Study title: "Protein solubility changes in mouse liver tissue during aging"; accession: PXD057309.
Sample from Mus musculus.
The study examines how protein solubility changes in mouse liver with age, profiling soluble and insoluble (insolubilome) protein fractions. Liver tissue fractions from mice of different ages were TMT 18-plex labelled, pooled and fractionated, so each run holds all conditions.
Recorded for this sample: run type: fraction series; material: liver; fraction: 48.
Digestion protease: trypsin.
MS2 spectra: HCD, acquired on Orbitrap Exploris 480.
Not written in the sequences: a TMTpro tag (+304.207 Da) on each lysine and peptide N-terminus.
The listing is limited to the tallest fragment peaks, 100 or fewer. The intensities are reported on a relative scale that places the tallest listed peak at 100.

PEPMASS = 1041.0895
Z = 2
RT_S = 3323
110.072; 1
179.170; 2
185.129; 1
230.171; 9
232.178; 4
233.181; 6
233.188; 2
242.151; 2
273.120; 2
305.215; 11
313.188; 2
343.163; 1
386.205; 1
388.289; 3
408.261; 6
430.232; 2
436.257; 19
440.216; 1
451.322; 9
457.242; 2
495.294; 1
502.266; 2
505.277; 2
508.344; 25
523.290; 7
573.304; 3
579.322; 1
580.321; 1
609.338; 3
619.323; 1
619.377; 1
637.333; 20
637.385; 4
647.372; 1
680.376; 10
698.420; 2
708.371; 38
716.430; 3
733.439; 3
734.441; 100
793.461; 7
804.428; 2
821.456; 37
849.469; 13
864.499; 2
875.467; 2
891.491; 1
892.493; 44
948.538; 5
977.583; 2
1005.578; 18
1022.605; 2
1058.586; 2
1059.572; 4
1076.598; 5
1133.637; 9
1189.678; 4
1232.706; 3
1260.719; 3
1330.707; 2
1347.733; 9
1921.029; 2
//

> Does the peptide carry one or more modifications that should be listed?
No, none to report.

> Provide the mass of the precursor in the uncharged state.
The neutral mass is 2080.164 Da, from (m/z − 1.00728) × 2.

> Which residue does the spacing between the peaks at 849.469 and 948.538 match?
Gap 99.069: valine (V), residue mass 99.068.

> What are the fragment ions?
451.322 [y1 +K], 508.344 [y2 +G], 637.385 [y3 +E], 734.441 [y4 +P], 849.469 [y5 +D], 948.538 [y6 +V], 1076.598 [y7 +Q], 1189.678 [y8 +I], 1260.719 [y9 +A], 436.257 [b1 +M], 523.290 [b2 +S], 637.333 [b3 +N], 708.371 [b4 +A], 821.456 [b5 +L], 892.493 [b6 +A], 1005.578 [b7 +I], 1133.637 [b8 +Q], 1232.706 [b9 +V], 1347.733 [b10 +D], 619.377 [y3-H2O], 716.430 [y4-H2O], 1058.586 [y7-H2O], 1059.572 [y7-NH3], 505.277 [b2-H2O], 619.323 [b3-H2O], 804.428 [b5-NH3], 875.467 [b6-NH3], 1330.707 [b10-NH3], 408.261 [a1], 495.294 [a2], 609.338 [a3], 680.376 [a4], 793.461 [a5], 864.499 [a6], 977.583 [a7], 185.129 [int(AL)], 242.151 [int(IQ)], 273.120 [int(SNA)], 313.188 [int(AIQ)], 343.163 [int(QVD)], 386.205 [int(SNAL)], 440.216 [int(QVDP)], 305.215 [whole tag]

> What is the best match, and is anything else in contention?
MSNALAIQVDPEGK (0.99)